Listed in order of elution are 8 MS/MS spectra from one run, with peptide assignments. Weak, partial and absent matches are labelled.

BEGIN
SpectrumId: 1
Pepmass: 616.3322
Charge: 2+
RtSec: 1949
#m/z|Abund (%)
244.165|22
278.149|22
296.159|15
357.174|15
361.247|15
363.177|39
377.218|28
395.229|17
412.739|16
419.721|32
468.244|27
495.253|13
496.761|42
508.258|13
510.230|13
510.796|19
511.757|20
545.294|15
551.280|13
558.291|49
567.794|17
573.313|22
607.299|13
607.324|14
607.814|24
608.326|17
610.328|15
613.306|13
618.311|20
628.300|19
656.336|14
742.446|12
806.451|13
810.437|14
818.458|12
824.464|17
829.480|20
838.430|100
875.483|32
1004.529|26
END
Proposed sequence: LNEGDTQLTLK - 0.90
Modified residues: none | Error: +3.5 ppm | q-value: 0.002 | Order not fixed by the main ion series: L1-N2, D5-L8, T9-K11
Marked peaks: b3 at 357.174; y3 at 361.247; y10-NH3²⁺ at 551.280; p-H2O²⁺ at 607.324; p-NH3²⁺ at 607.814; y7 at 818.458; y8 at 875.483; y9 at 1004.529

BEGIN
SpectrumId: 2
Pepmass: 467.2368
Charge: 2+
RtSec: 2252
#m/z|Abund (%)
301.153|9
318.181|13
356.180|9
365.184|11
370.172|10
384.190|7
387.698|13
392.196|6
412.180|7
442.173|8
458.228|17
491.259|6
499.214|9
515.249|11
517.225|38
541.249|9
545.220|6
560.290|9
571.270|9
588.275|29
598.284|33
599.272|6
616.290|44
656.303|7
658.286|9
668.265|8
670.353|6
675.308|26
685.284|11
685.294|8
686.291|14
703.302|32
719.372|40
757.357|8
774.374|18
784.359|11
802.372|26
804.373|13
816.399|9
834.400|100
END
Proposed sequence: VDKDGTWL - 0.99
Modified residues: none | Error: -1.4 ppm | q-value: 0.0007 | Order not fixed by the main ion series: K3-D4
Marked peaks: internal-KDG at 301.153; y2 at 318.181; b4 at 458.228; b5 at 515.249; b6-H2O at 598.284; b6-NH3 at 599.272; b6 at 616.290; y6 at 719.372; a7 at 774.374; b7-H2O at 784.359; b7 at 802.372; y7 at 834.400

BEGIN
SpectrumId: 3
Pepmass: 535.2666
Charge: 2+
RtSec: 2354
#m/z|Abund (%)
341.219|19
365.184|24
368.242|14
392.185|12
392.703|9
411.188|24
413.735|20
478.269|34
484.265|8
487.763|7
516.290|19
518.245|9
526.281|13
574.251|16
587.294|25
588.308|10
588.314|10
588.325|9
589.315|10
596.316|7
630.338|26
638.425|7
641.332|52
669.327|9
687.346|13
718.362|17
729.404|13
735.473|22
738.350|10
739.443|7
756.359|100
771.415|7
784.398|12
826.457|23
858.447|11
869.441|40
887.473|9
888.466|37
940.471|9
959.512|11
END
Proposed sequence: EAIDYLMSK - 0.99
Modified residues: none | Error: +2.3 ppm | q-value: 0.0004 | Order not fixed by the main ion series: M7-K9
Marked peaks: y3 at 365.184; b4-H2O at 411.188; y4 at 478.269; b5-H2O at 574.251; y5 at 641.332; y6-H2O at 738.350; y6 at 756.359; y7 at 869.441; y8 at 940.471

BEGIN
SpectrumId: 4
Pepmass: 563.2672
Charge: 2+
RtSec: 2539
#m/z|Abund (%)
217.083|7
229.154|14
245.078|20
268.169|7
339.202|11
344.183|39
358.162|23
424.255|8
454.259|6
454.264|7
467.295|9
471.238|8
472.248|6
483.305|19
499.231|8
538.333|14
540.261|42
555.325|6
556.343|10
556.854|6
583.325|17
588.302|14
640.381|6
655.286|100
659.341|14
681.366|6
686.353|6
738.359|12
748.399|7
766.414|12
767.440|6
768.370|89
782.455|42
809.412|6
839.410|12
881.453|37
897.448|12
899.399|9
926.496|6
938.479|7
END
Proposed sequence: DELIDYAMR - 0.99
Modified residues: none | Error: +2.3 ppm | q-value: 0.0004 | Order not fixed by the main ion series: D1-E2, Y6-R9
Marked peaks: a2 at 217.083; b2 at 245.078; b3 at 358.162; b4 at 471.238; y4 at 540.261; y5 at 655.286; y6 at 768.370; y7 at 881.453

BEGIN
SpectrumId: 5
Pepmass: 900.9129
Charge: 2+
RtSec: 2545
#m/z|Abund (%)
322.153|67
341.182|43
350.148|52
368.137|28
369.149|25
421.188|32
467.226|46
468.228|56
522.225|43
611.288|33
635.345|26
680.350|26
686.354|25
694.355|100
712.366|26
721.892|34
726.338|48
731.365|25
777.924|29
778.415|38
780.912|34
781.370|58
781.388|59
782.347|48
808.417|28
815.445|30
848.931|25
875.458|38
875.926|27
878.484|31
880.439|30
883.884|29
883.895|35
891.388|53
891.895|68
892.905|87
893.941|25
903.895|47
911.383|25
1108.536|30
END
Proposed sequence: WYATGDNDAINIYER - 0.90
Modified residues: none | Error: -0.1 ppm | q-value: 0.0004 | Order not fixed by the main ion series: W1-Y2, G5-D8, A9-I10, N11-I12, Y13-R15
Marked peaks: a2 at 322.153; b2 at 350.148; b3 at 421.188; y3 at 467.226; b4 at 522.225; y5 at 694.355; y13²⁺ at 726.338; y7 at 878.484; p-H2O²⁺ at 891.895

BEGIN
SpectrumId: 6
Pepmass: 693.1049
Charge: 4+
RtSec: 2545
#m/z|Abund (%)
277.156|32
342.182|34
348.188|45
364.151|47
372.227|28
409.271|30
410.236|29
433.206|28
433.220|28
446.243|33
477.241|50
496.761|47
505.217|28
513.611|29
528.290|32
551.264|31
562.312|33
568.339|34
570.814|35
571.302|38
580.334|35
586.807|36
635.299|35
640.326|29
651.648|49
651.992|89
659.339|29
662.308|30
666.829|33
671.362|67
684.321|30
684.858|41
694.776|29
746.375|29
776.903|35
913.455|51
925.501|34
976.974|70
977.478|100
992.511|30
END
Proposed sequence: IYAELAGVGASADAYHLTASHPEGLGAK - 0.60 / another sequence or form - 0.40
Marked peaks: b2 at 277.156; b3 at 348.188; b4 at 477.241; y20³⁺ at 651.648; y13²⁺ at 659.339; y7 at 671.362; y20²⁺ at 976.974; y20²⁺ isotope at 977.478

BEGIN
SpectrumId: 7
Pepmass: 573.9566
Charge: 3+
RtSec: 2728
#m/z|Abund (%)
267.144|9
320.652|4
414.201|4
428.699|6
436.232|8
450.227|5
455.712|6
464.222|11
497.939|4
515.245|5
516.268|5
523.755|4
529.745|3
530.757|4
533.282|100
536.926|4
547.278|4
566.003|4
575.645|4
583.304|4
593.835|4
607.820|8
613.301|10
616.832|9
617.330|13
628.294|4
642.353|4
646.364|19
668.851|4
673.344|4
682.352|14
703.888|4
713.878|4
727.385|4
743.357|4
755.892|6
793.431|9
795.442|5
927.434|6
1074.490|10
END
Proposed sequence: TFHQVENAFLPFNR - 0.90
Modified residues: none | Error: -2.9 ppm | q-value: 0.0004 | Order not fixed by the main ion series: T1-V5, E6-N7, F12-R14
Marked peaks: y4²⁺ at 267.144; b7²⁺ at 428.699; y3 at 436.232; b8-NH3²⁺ at 455.712; b8²⁺ at 464.222; y4 at 533.282; b5 at 613.301; y5 at 646.364; y6 at 793.431; b8 at 927.434; b9 at 1074.490

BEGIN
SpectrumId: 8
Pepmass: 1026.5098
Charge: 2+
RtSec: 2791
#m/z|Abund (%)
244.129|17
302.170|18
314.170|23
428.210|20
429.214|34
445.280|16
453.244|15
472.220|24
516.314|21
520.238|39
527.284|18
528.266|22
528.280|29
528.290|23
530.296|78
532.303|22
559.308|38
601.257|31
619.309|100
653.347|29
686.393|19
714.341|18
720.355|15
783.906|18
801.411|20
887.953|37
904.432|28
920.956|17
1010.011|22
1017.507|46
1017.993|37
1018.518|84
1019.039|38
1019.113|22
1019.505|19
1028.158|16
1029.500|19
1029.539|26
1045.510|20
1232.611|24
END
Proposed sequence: AVADYVTTSVDEDGIANALK - 0.90
Modified residues: none | Error: -0.4 ppm | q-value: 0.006 | Order not fixed by the main ion series: A1-Y5, T8-V10, D11-I15, N17-K20
Marked peaks: internal-VTT at 302.170; y4 at 445.280; y5 at 516.314; b5 at 520.238; b6 at 619.309; b7 at 720.355; p-H2O²⁺ at 1017.507; p-NH3²⁺ at 1017.993; y10 at 1045.510

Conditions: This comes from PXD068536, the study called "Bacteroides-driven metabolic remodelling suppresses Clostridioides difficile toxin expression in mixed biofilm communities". This one is from Phocaeicola dorei CL02T00C15. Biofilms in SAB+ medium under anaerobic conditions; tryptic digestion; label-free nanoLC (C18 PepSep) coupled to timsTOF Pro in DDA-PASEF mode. The sample: strain: CL02T00C15; medium: SAB+ broth. The peptides result from digestion with trypsin. MS used: timsTOF Pro.